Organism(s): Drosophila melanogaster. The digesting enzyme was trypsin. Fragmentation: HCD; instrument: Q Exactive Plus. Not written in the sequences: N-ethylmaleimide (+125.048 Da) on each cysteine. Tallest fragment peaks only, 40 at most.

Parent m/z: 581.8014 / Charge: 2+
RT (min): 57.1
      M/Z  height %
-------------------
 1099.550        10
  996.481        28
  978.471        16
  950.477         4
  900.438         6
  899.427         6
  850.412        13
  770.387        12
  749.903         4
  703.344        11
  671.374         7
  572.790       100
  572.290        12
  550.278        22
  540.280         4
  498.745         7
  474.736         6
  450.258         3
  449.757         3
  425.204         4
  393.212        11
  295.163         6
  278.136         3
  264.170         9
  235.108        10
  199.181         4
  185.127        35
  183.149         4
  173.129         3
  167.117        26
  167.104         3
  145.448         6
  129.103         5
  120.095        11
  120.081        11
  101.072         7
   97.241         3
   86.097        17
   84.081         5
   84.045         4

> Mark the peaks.
185.13 y1 +R[Label:13C(6)15N(4)]; 770.39 y5; 899.43 y6 +E; 996.48 y7 +P; 498.75 y7(2+); 264.17 b2 +R[Label:13C(6)15N(4)]P; 393.21 b3 +E; 540.28 b4 +F; 703.34 b5 +Y; 850.41 b6 +F; 978.47 b7 +Q; 167.12 y1-18; 950.48 a7; 572.79 p-18(2+); 84.05 E-18 immonium; 101.07 Q immonium; 120.08 F immonium; 900.44 y6 M+1

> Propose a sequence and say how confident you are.
R[Label:13C(6)15N(4)]PEFYFQR[Label:13C(6)15N(4)]
P(correct): 0.99

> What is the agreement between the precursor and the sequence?
From the calculated m/z, 581.7990, an error of +4.2 ppm follows.